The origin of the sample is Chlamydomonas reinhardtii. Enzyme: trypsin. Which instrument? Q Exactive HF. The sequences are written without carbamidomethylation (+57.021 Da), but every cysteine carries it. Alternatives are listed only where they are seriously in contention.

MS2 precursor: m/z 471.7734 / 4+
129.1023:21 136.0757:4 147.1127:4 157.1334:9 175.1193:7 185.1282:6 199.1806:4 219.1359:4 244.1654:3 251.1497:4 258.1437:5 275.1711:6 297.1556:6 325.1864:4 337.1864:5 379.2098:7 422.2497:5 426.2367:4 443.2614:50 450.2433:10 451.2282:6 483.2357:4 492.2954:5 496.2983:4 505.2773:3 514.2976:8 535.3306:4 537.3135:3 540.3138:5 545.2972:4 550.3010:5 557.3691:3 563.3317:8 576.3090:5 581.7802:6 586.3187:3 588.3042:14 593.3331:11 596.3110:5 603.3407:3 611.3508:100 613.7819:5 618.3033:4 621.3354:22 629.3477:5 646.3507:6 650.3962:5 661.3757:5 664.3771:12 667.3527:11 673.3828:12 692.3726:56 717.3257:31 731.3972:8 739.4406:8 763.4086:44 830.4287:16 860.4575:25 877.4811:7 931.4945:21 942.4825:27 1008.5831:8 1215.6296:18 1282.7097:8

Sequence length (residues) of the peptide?
Its length is 19 residues.

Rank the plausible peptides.
LAAGLHLEAPATKPAPAQK
Probability correct: 0.99

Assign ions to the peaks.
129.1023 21 y1-H2O
136.0757 4 n/a
147.1127 4 y1
157.1334 9 a2
175.1193 7 n/a
185.1282 6 b2
199.1806 4 n/a
219.1359 4 n/a
244.1654 3 n/a
251.1497 4 n/a
258.1437 5 y2-NH3
275.1711 6 y2
297.1556 6 int PAQ
325.1864 4 n/a
337.1864 5 int PAPA
379.2098 7 int AGLH
422.2497 5 n/a
426.2367 4 y4-NH3
443.2614 50 y4
450.2433 10 n/a
451.2282 6 int HLEA
483.2357 4 n/a
492.2954 5 n/a
496.2983 4 n/a
505.2773 3 n/a
514.2976 8 y5
535.3306 4 a6
537.3135 3 n/a
540.3138 5 y11++
545.2972 4 n/a
550.3010 5 n/a
557.3691 3 n/a
563.3317 8 b6
576.3090 5 n/a
581.7802 6 n/a
586.3187 3 n/a
588.3042 14 n/a
593.3331 11 n/a
596.3110 5 n/a
603.3407 3 n/a
611.3508 100 y6
613.7819 5 n/a
618.3033 4 n/a
621.3354 22 n/a
629.3477 5 n/a
646.3507 6 n/a
650.3962 5 n/a
661.3757 5 y13++
664.3771 12 n/a
667.3527 11 n/a
673.3828 12 n/a
692.3726 56 n/a
717.3257 31 n/a
731.3972 8 n/a
739.4406 8 y7
763.4086 44 n/a
830.4287 16 n/a
860.4575 25 n/a
877.4811 7 y18-NH3++
931.4945 21 n/a
942.4825 27 n/a
1008.5831 8 y10
1215.6296 18 n/a
1282.7097 8 n/a

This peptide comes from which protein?
Ribosomal protein L19 (CHLRE_02g075700v5, A8IA18), residues 181 to 199.

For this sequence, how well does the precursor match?
The computed m/z is 471.7730; the error is therefore +0.9 ppm.

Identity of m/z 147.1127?
The peak at m/z 147.1127 is assigned to y1, which represents the last residue (K), charge 1+.